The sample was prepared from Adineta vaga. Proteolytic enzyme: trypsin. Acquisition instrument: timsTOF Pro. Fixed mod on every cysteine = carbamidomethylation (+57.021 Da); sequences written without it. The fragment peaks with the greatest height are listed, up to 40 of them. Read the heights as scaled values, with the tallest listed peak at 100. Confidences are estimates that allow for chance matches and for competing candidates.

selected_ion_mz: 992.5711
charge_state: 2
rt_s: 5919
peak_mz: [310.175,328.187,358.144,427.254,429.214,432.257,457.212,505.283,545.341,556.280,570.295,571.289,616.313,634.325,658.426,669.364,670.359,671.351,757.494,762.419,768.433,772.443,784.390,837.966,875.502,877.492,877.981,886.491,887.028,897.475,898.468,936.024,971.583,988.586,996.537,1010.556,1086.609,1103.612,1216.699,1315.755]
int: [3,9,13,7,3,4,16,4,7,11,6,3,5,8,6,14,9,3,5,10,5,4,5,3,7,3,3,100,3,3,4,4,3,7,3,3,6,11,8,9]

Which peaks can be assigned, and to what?
505.283	y4
634.325	y5
762.419	y6
875.502	y7
988.586	y8
1103.612	y9
1216.699	y10
1315.755	y11
772.443	y13^2
837.966	y14^2
886.491	y15^2
936.024	y16^2
570.295	b5
669.364	b6
768.433	b7
996.537	b9
616.313	y5-18
877.492	y15-18^2
877.981	y15-17^2
310.175	internal EVV-18
328.187	internal EVV
358.144	internal PME
427.254	internal VVLD
457.212	internal VPME
556.280	internal PMEVV

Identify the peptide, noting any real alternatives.
  LVPMEVVLDLLKENMIK	0.99

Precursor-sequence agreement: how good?
The computed m/z is 992.5647; the error is therefore +6.5 ppm.